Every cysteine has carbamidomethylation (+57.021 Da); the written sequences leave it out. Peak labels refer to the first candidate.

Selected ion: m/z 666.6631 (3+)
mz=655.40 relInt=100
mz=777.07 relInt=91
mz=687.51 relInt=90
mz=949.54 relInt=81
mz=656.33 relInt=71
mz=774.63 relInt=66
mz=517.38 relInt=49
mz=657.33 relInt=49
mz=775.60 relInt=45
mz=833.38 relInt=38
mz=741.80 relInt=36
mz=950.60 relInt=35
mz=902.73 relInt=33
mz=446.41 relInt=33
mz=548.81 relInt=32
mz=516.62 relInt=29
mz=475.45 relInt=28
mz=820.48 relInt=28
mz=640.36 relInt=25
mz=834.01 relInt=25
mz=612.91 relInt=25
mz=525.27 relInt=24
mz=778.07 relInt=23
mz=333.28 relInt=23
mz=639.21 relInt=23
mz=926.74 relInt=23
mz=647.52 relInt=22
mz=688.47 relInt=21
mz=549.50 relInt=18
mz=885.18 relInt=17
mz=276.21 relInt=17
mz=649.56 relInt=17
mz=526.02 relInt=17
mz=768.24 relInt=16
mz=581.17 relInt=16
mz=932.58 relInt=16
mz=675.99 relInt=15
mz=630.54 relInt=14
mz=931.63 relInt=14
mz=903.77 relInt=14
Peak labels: y2+ = 333.28, y3+ = 446.41, y4+ = 517.38, y5+ = 630.54, y6+ = 687.51, y7+ = 774.63, y8+ = 902.73, y9++ = 525.27, y16++ = 885.18, b9+ = 820.48, b10+ = 949.54, b10++ = 475.45, b11++ = 548.81, b12++ = 612.91, b15++ = 741.80, b16++ = 777.07, b17++ = 833.38, b18++ = 926.74, y9-H2O++ = 516.62, b8-NH3+ = 640.36, b13-H2O++ = 647.52, b14-H2O++ = 675.99, y6+ M+1 = 688.47, y8+ M+1 = 903.77, b10+ M+1 = 950.60
Peptide call: TGAGNANAYEFQSGLAIWK (confidence 0.99)
Mods: none | Matched intensity: 66% | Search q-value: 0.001 | From protein: Leucine-binding protein domain-containing protein (ACA1_279470, L8H749) | Residues: 377-395 | Organism: Acanthamoeba castellanii | Measured neutral mass: 1996.967 Da | Termini: one end was not made by the enzyme | Residues whose order the peaks leave open: T1-A3, G4-Y9

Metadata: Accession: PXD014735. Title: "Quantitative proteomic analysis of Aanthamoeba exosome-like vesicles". Sample organism: Acanthamoeba castellanii. Proteins were digested with trypsin. Setup: LTQ Orbitrap, CID. Fragment m/z values are accurate only to about 0.5.